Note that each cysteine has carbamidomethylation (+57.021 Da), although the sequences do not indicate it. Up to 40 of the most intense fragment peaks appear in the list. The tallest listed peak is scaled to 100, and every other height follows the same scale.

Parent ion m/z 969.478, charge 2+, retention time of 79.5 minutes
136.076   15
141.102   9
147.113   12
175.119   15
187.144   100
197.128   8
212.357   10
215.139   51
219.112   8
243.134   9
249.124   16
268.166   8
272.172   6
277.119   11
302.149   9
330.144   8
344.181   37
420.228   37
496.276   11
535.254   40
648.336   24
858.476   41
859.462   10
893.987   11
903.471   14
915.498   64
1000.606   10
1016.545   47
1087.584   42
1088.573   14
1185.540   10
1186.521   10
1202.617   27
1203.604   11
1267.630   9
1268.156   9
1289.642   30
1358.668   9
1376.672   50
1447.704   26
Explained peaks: no ion series assigned
Candidate: unassigned

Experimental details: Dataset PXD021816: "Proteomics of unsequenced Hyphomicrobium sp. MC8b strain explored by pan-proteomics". Sample: Hyphomicrobium sp. MC8b. Conditions of this sample: strain: MC8b; material: cells; medium: mineral minimal medium; time: exponential phase; genome: PRJEB40967. Peptides were generated by digestion with trypsin. Data acquired on Q Exactive HF.